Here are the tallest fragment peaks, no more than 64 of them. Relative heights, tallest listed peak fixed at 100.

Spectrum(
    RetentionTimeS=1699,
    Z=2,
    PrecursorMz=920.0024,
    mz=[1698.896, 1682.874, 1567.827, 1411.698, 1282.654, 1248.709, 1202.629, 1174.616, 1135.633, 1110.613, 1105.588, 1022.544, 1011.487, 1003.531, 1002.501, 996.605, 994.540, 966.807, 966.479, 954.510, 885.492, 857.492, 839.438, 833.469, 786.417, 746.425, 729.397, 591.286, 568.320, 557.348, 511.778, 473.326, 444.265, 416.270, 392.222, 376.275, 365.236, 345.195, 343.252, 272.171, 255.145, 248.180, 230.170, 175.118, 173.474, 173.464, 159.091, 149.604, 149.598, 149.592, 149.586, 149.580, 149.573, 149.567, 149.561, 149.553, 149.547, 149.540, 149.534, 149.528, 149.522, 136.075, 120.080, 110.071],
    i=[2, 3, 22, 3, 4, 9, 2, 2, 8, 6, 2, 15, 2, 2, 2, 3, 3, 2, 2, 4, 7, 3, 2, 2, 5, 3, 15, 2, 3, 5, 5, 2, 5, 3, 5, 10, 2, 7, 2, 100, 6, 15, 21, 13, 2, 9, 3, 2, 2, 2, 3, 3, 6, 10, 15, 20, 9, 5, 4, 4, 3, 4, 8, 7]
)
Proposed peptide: [TMT6plex]-DVLGDGVHLIGFDPR
How sure: near certain
Other contenders: none
Molecular formula: C80[13C]4H132N21[15N]O24; Cleavages seen: 11 of 14; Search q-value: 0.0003; From protein: Peptidase S33 tripeptidyl aminopeptidase-like C-terminal domain-containing protein (CTHT_0019240, G0S310); Location: 131-145; Species: Chaetomium thermophilum; Precursor neutral mass: 1837.990 Da; Stretches of unproven order: G4-D5, G11-D13
Fragment matches: y2 = 272.171 | b13 = 1567.827 | intact tag = 230.170 | b5 = 729.397 | b8 = 1022.544 | y1 = 175.118 | b10 = 1248.709 | F immonium = 120.080 | b9 = 1135.633 | H immonium = 110.071 | b7 = 885.492 | b1 = 345.195 | y10 = 1110.613 | y2-NH3 = 255.145 | b2 = 444.265 | b3 = 557.348 | b6 = 786.417 | b8(2+) = 511.778 | y8 = 954.510 | y12 = 1282.654 | a7 = 857.492 | a2 = 416.270 | b9(2+) = 568.320 | y5 = 591.286

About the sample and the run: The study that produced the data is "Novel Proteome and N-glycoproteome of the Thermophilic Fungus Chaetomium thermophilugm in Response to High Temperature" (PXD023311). Sample source (organism): Thermochaetoides thermophila. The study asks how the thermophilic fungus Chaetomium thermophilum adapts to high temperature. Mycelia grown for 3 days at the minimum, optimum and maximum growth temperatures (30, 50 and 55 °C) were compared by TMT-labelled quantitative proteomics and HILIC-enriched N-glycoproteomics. Experimental condition: strain: CGMCC 3.17990; material: mycelium; medium: CCM medium; time: 3 days growth; temperature: 30, 50 and 55 °C mixed in one TMT set; fraction: 1. Digestion was done with trypsin. How were the spectra acquired? On Q Exactive Plus, using HCD.